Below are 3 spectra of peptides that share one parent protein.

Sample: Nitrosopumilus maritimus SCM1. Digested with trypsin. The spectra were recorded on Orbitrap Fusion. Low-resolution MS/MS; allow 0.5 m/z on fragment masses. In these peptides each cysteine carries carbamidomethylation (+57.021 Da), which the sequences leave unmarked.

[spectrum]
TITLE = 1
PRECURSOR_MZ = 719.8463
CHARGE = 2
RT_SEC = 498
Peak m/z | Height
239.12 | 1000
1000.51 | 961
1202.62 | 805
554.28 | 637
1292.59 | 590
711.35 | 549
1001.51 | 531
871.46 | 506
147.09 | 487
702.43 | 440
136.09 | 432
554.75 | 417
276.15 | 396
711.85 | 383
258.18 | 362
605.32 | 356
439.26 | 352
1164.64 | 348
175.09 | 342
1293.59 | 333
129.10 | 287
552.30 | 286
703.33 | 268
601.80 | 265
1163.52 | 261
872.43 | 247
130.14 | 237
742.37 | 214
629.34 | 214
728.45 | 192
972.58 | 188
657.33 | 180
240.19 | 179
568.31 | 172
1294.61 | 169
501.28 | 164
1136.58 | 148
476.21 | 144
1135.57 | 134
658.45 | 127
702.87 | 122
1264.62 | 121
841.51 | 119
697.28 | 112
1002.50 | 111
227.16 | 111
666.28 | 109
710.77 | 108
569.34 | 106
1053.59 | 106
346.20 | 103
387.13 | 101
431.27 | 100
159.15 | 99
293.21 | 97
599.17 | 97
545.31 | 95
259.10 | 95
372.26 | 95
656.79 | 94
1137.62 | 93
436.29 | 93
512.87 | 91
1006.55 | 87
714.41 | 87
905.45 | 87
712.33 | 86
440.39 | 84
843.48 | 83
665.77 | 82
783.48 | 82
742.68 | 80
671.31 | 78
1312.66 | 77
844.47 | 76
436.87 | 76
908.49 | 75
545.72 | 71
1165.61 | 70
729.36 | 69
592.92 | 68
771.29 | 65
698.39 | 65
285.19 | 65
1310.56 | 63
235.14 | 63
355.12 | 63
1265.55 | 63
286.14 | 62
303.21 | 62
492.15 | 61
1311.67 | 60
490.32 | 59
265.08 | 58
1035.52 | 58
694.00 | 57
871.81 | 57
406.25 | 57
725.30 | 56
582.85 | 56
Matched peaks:
147.09: y1
276.15: y2
439.26: y3
568.31: y4
697.28: y5
372.26: b3
501.28: b4
629.34: b5
742.37: b6
871.46: b7
436.29: b7^2
1000.51: b8
1163.52: b9
1292.59: b10
129.10: y1-H2O
258.18: y2-H2O
227.16: b2-NH3
355.12: b3-NH3
725.30: b6-NH3
714.41: a6
843.48: a7
1135.57: a9
1264.62: a10
710.77: parent-H2O^2
136.09: immonium Y
440.39: y3 M+1
698.39: y5 M+1
1001.51: b8 M+1
1293.59: b10 M+1
Best candidate: SRQEQLEEYEK
Conf.: confident, 99%
Also possible: none

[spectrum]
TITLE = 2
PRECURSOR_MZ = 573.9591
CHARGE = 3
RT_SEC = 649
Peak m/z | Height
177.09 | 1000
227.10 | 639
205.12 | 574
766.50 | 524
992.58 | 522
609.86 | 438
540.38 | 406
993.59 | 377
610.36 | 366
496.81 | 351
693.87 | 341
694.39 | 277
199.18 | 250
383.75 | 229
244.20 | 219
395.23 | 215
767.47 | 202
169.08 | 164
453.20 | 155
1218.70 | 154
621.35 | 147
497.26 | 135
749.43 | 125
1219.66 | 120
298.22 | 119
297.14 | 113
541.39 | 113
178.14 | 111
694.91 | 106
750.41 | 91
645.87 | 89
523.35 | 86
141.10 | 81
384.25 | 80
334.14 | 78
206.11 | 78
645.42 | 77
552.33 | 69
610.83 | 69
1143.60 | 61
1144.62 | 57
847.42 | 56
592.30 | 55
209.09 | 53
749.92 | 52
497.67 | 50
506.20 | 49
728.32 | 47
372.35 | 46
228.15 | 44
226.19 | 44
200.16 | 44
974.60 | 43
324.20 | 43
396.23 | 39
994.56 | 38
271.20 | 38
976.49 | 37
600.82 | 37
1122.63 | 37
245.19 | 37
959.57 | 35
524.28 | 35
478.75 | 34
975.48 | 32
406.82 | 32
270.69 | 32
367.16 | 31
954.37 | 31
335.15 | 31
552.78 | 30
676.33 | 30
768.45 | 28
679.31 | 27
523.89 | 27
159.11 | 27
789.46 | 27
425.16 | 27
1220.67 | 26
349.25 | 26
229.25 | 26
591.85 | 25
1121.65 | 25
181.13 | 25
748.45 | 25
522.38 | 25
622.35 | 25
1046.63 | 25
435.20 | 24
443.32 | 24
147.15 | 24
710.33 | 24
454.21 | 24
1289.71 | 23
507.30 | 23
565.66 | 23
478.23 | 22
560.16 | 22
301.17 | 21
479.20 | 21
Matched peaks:
147.15: y1
244.20: y2
372.35: y3
443.32: y4
540.38: y5
766.50: y7
383.75: y7^2
992.58: y9
496.81: y9^2
1121.65: y10
1218.70: y11
609.86: y11^2
1289.71: y12
645.42: y12^2
693.87: y13^2
205.12: b2
334.14: b3
728.32: b7
954.37: b9
226.19: y2-H2O
522.38: y5-H2O
523.35: y5-NH3
748.45: y7-H2O
974.60: y9-H2O
710.33: b7-H2O
177.09: a2
749.43: y7-NH3 or y14-H2O^2
541.39: y5 M+1
767.47: y7 M+1
975.48: y9-H2O M+1
993.59: y9 M+1
1219.66: y11 M+1
Best candidate: GFEPAPEPEPEPAKPK
Conf.: confident, 99%
Also possible: none

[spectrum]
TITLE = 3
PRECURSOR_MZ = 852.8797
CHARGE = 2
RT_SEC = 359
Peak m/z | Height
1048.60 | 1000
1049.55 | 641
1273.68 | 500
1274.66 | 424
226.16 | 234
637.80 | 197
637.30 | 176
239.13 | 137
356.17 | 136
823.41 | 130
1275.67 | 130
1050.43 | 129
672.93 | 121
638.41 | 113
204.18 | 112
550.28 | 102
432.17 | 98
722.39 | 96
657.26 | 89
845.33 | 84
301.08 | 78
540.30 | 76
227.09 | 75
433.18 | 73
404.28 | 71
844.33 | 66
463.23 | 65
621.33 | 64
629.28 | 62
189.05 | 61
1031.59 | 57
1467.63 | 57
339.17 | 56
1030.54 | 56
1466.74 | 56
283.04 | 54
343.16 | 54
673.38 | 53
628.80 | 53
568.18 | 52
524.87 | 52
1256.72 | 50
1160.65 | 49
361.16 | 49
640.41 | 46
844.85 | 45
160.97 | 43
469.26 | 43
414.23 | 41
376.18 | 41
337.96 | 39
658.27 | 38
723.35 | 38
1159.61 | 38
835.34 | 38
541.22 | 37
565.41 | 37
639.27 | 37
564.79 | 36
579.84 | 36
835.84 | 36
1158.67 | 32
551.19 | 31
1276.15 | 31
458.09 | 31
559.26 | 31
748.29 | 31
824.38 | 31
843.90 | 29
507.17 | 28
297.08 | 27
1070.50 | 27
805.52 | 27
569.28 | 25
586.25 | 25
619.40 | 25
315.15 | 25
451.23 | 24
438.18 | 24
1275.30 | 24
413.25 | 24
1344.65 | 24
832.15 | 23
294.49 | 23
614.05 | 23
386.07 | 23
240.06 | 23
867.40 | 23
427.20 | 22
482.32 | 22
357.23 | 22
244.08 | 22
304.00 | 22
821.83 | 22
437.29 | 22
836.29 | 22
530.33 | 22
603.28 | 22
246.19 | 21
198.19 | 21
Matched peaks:
204.18: y2
376.18: y4
463.23: y5
550.28: y6
621.33: y7
722.39: y8
823.41: y9
1048.60: y11
1273.68: y13
637.30: y13^2
1344.65: y14
672.93: y14^2
189.05: b2
246.19: b3
361.16: b4
432.17: b5
657.26: b7
603.28: y7-H2O
1030.54: y11-H2O
1031.59: y11-NH3
1158.67: y12-H2O
1159.61: y12-NH3
343.16: b4-H2O
414.23: b5-H2O
640.41: b7-NH3
404.28: a5
629.28: a7
551.19: y6 M+1
658.27: b7 M+1
723.35: y8 M+1
1049.55: y11 M+1
1274.66: y13 M+1
Best candidate: GMGDAPQPQTTASSGDGK
Conf.: confident, 99%
Also possible: none

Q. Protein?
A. Trans-sialidase (Nmar_0559, A9A242).

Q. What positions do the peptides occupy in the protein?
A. GMGDAPQPQTTASSGDGK (242-259), SRQEQLEEYEK (260-270), GFEPAPEPEPEPAKPK (309-324).

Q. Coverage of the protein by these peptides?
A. covered=45; length=331 residues; coverage=14%